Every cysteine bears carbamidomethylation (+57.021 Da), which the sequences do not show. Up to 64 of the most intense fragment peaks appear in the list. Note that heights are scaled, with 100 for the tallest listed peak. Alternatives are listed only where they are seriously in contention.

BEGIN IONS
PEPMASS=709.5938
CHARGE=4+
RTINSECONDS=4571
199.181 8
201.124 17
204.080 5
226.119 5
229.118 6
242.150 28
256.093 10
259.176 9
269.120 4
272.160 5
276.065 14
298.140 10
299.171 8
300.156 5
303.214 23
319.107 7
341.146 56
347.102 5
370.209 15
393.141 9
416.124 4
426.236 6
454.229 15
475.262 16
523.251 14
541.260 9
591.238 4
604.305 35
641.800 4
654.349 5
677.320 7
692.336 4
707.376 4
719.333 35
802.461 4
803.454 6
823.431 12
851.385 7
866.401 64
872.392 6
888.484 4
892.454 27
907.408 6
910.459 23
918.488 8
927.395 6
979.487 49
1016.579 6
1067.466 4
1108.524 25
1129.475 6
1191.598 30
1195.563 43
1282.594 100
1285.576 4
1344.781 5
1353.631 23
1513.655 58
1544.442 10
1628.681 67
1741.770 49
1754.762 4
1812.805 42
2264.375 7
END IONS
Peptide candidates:
  AGLQPGADISIALDCASSELFDEGDRK (near certain, 99%)
Modifications: only the fixed ones
Formula: C119H191N33O45S
Theoretical neutral mass: 2834.3393 Da
Precursor error: +2.4 ppm
Share of listed intensity explained: 81%
Bonds covered: 18 of 26
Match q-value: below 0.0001
Protein match: Enolase (eno, A0AAE6M6D2)
Residues whose order the peaks leave open: A1-L3, P5-I9, G24-D25, R26-K27
Interpreted peaks:
int(IS) 201.124
int(QP) 226.119
int(DI) 229.118
b3+ 242.150
int(SIA) 272.160
int(DC) 276.065
int(GLQ) 299.171
int(ADI) 300.156
y2+ 303.214
int(CAS) 319.107
int(PGAD) 341.146
int(DCA) 347.102
b4+ 370.209
int(PGADI) 454.229
y4+ 475.262
int(PGADIS) 541.260
y5+ 604.305
y11++ 641.800
y12++ 677.320
b8-H2O+ 692.336
y6+ 719.333
b9+ 823.431
y7+ 866.401
b10-H2O+ 892.454
b10+ 910.459
y8+ 979.487
y9+ 1108.524
y10+ 1195.563
y11+ 1282.594
y12+ 1353.631
y13+ 1513.655
y14+ 1628.681
y15+ 1741.770
y16+ 1812.805

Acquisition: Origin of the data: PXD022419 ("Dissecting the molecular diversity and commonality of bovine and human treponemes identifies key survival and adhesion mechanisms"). Sample conditions: organism: Treponema phagedenis; material: cell pellet. The proteins were cleaved with trypsin. Instrument | Q Exactive.